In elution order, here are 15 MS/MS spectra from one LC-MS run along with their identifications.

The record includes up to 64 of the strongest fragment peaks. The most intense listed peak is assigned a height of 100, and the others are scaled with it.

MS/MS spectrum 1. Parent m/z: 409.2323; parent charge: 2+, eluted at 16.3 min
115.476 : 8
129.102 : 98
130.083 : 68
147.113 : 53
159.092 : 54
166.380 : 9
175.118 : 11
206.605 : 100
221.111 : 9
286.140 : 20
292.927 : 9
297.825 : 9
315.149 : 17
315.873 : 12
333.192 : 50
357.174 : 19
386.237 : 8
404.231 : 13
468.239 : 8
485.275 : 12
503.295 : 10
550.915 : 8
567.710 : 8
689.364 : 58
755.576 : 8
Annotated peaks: 147.11 (y1); 333.19 (y2); 404.23 (y3); 503.30 (y4); 689.36 (y6); 485.28 (b5); 129.10 (y1-H2O); 468.24 (b5-NH3); 286.14 (internal GEV); 159.09 (Imm-W)
Interpretation: KGEVAWK - 99%

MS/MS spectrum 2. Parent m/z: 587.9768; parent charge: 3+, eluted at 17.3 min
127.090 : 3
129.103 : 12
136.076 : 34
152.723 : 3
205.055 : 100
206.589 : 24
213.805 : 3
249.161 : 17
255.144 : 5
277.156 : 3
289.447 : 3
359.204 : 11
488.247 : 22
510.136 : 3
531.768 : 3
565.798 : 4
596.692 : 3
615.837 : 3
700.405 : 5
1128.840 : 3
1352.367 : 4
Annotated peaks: 359.20 (y3); 488.25 (y4); 700.41 (y6); 277.16 (b2); 531.77 (b9(2+)); 255.14 (y2-NH3); 249.16 (a2); 136.08 (Imm-Y)
Interpretation: YLKKDENGNIVESPR - 90%
Source protein: Vitamin B12-dependent ribonucleoside-diphosphate reductase (rnr, E7FHX6)

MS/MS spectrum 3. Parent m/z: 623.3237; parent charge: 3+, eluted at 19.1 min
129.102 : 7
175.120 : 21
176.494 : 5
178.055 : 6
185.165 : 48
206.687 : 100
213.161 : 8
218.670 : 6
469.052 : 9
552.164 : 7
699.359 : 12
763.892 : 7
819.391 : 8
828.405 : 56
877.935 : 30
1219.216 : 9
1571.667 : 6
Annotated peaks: 175.12 (y1); 699.36 (y11(2+)); 763.89 (y12(2+)); 828.41 (y13(2+)); 877.94 (y14(2+)); 213.16 (b2); 819.39 (y13-H2O(2+)); 185.17 (a2)
Interpretation: LVEEHREDSLDEIKR - 90%
Source protein: Putative methylthioribose-1-phosphate isomerase (PF1349, Q8U178)

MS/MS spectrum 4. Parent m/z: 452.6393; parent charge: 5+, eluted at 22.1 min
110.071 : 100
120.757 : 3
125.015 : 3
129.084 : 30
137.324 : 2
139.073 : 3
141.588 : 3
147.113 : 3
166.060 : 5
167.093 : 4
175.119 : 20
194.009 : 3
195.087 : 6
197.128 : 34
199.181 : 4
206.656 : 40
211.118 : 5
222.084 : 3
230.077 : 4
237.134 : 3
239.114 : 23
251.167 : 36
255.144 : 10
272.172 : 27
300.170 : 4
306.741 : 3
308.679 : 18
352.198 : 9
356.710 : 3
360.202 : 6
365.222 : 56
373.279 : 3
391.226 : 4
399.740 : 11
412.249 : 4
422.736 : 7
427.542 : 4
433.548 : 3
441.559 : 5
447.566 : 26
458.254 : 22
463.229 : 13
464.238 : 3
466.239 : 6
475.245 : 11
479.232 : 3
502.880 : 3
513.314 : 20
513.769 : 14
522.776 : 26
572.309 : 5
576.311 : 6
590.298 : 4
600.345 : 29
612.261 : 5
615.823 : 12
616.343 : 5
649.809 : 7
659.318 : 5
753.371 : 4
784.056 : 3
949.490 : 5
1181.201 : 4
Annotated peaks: 175.12 (y1); 272.17 (y2); 513.31 (y5); 600.35 (y6); 949.49 (y9); 475.25 (y9(2+)); 255.14 (y2-NH3); 360.20 (y7-H2O(2+)); 466.24 (y9-H2O(2+)); 649.81 (y12-H2O(2+)); 463.23 (b4-H2O); 576.31 (b5-H2O); 352.20 (internal ITH); 110.07 (Imm-H)
Interpretation: EITHIIVHHTEPDHSGALPR - 90%
Source protein: Flavoprotein (PF0751, Q8U2S9)

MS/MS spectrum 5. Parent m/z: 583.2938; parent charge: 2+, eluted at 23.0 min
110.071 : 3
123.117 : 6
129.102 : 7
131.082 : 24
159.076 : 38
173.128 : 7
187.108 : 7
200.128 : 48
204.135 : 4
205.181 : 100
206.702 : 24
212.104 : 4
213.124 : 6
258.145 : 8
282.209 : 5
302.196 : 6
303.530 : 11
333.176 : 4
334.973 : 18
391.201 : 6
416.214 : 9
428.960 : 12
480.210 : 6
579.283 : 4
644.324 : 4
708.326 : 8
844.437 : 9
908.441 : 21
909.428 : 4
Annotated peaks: 204.14 (y2); 333.18 (y3); 480.21 (y4); 579.28 (y5); 708.33 (y6); 908.44 (y8); 159.08 (b2); 258.15 (b3); 129.10 (y1-H2O); 187.11 (y2-NH3); 416.21 (y4-CH4SO); 644.32 (y6-CH4SO); 844.44 (y8-CH4SO); 131.08 (a2)
Interpretation: SAVSIEVM(ox)EGK - 99%
Source protein: Type I-B CRISPR-associated protein Cas7/Cst2/DevR (PF1122, Q8U1T3)

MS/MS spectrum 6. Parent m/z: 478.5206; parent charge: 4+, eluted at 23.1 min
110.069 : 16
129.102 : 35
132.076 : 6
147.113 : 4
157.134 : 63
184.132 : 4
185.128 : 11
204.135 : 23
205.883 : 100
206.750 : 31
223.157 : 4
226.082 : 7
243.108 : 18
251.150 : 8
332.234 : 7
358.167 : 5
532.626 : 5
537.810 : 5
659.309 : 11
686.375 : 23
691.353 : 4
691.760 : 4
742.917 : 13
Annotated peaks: 147.11 (y1); 204.14 (y2); 332.23 (y3); 223.16 (y4(2+)); 686.38 (y12(2+)); 742.92 (y13(2+)); 185.13 (b2); 129.10 (y1-H2O); 157.13 (a2); 243.11 (internal NQ); 251.15 (internal LH); 110.07 (Imm-H)
Interpretation: AINQLHINRGYGELKGK - 90%
Source protein: tRNA-splicing endonuclease (endA, Q8U429)

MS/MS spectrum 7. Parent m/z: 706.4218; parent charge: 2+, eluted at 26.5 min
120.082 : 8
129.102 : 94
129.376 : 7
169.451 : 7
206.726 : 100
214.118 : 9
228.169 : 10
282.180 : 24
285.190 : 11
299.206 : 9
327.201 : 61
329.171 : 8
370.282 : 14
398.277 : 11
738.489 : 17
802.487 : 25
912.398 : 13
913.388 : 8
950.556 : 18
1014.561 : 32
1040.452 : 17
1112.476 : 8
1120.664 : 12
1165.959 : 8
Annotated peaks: 802.49 (y7); 1014.56 (y9); 228.17 (b2); 285.19 (b3); 398.28 (b4); 129.10 (y1-H2O); 738.49 (y7-CH4SO); 950.56 (y9-CH4SO); 1120.66 (y11-CH4SO); 370.28 (a4)
Interpretation: VKGLPDPVKM(ox)IAK - 90%
Source protein: DUF655 domain-containing protein (PFDSM3638_09365, A0A5C0XXH2)

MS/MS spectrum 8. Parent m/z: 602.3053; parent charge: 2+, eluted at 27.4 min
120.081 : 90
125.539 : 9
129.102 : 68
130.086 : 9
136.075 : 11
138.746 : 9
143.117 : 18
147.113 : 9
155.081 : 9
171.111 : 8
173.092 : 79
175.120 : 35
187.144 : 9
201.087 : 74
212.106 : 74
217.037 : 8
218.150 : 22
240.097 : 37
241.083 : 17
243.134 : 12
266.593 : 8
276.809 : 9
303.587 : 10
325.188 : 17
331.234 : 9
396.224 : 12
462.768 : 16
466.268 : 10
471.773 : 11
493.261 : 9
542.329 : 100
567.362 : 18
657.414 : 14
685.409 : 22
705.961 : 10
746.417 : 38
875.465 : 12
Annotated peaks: 147.11 (y1); 218.15 (y2); 331.23 (y3); 542.33 (y5); 746.42 (y7); 875.47 (y8); 201.09 (b2); 129.10 (y1-H2O); 130.09 (y1-NH3); 493.26 (y9-H2O(2+)); 173.09 (a2); 325.19 (internal PNI); 396.22 (internal PNIA); 120.08 (Imm-F)
Interpretation: AEQEGFPNIAK - 99%
Source protein: Rubrerythrin (PF1283, E7FHI1)

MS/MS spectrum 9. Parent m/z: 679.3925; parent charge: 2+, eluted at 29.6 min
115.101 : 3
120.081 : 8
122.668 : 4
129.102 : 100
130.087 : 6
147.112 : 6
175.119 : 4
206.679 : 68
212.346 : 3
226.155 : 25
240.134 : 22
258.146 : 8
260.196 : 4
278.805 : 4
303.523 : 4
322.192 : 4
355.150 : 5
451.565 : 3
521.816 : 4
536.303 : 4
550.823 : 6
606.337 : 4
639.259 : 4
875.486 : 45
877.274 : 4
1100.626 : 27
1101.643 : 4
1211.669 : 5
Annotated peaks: 147.11 (y1); 260.20 (y2); 536.30 (y4); 875.49 (y7); 1100.63 (y9); 550.82 (y9(2+)); 258.15 (b2); 1211.67 (b10); 606.34 (b10(2+)); 129.10 (y1-H2O); 130.09 (y1-NH3); 240.13 (b2-H2O); 120.08 (Imm-F)
Interpretation: KEPKPIEEFLK - 99%
Source protein: Ketoisovalerate oxidoreductase subunit VorB (vorB, Q51802)

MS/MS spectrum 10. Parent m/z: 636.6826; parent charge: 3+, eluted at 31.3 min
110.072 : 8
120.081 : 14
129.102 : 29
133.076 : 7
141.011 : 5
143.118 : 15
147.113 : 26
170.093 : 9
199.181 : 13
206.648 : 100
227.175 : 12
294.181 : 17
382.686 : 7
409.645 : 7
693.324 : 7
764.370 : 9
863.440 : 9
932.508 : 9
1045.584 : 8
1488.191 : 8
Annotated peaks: 147.11 (y1); 932.51 (y9); 1045.58 (y10); 693.32 (b6); 764.37 (b7); 382.69 (b7(2+)); 863.44 (b8); 129.10 (y1-H2O); 110.07 (Imm-H); 120.08 (Imm-F)
Interpretation: AIHQENAVLGGFGKLPEK - 90%
Source protein: Sulfhydrogenase 1 subunit alpha (hydA, E7FI44)

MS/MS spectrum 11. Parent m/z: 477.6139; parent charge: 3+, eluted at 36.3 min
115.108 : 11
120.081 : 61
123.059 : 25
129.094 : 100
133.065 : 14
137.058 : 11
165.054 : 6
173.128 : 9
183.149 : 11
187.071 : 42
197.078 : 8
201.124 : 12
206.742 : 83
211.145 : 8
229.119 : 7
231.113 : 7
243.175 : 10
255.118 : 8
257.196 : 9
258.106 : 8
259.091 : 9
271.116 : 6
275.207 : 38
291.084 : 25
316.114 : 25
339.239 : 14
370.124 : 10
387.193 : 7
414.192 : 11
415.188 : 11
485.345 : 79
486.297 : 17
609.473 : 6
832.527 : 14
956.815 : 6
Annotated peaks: 275.21 (y2); 485.35 (y4); 243.18 (y4(2+)); 832.53 (y7); 258.11 (b3); 257.20 (y2-H2O); 316.11 (internal GEE); 339.24 (internal PIK); 120.08 (Imm-F)
Interpretation: AGEEVIFTVPIKK - 90%
Source protein: Large ribosomal subunit protein eL31 (rpl31e, Q8U3S7)

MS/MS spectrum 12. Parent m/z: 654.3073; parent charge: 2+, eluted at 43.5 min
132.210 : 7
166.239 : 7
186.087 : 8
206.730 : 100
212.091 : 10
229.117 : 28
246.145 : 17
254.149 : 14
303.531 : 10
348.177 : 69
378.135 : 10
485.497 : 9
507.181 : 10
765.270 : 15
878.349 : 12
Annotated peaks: 246.15 (y2); 378.14 (b3); 507.18 (b4); 765.27 (b6); 878.35 (b7); 229.12 (y2-NH3)
Interpretation: TM(ox)EEEEILANL - 99%
Source protein: Aspartate carbamoyltransferase regulatory chain (pyrI, Q8U374)

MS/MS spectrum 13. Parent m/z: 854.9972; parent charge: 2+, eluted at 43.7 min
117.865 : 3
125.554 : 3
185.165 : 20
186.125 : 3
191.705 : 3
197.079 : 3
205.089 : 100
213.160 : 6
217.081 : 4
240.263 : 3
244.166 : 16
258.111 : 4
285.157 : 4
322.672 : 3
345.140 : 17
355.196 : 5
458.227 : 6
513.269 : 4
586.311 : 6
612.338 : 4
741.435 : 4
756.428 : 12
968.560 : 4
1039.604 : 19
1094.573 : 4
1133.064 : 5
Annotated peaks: 244.17 (y2); 586.31 (y5); 756.43 (y7); 968.56 (y9); 1039.60 (y10); 213.16 (b2); 355.20 (y3-H2O); 185.17 (a2); 285.16 (internal GIN); 345.14 (internal SEQ)
Interpretation: VISEQLAIVGINVEPK - 90%
Source protein: ABC transporter substrate-binding protein (PFDSM3638_06050, A0A5C0XVN5)

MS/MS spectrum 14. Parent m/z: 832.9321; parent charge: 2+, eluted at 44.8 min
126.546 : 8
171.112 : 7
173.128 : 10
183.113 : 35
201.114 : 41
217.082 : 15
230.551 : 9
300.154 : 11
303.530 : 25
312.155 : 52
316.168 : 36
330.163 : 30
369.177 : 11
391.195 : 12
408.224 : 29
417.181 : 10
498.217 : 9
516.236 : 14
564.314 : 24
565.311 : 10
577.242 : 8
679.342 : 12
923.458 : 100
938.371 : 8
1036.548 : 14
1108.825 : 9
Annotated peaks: 408.22 (y3); 564.31 (y5); 679.34 (y6); 923.46 (y8); 1036.55 (y9); 330.16 (b3); 391.20 (y3-NH3); 183.11 (b2-H2O); 312.16 (b3-H2O); 173.13 (a2); 171.11 (internal VA); 217.08 (internal SE); 300.15 (internal EVA)
Interpretation: LSEVAEIPFDGVNFK - 90%
Source protein: Probable glycine dehydrogenase (decarboxylating) subunit 1 (gcvPA, Q8TZJ3)

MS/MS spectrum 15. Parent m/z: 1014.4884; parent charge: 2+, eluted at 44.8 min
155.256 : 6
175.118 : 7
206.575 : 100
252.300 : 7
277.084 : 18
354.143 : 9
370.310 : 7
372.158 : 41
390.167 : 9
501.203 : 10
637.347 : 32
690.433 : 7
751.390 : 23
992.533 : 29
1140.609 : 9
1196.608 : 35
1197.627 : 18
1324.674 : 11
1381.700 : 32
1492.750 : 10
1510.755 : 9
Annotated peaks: 175.12 (y1); 637.35 (y5); 751.39 (y6); 992.53 (y9); 1196.61 (y11); 1324.67 (y12); 1381.70 (y13); 390.17 (b3); 1492.75 (y14-NH3); 372.16 (b3-H2O); 501.20 (b4-H2O); 277.08 (internal M(ox)E)
Interpretation: ELM(ox)EQGQGFGAINPAFFR - 90%
Source protein: Dipeptide-binding protein (PF1408, Q8U121)

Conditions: Origin (species): Pyrococcus furiosus. Recorded for this sample: strain: HisOnly; material: His-tag affinity eluate from cell lysate; genotype: plasmid expressing 6xHis-tag only; treatment: pulldown bait: His-tag only (control); time: 12 hours growth; medium: half-strength SME with yeast extract, peptone, pyruvate; setting: 95 °C, anaerobic. Digestion protease: trypsin. The mass spectrometer was Q Exactive HF.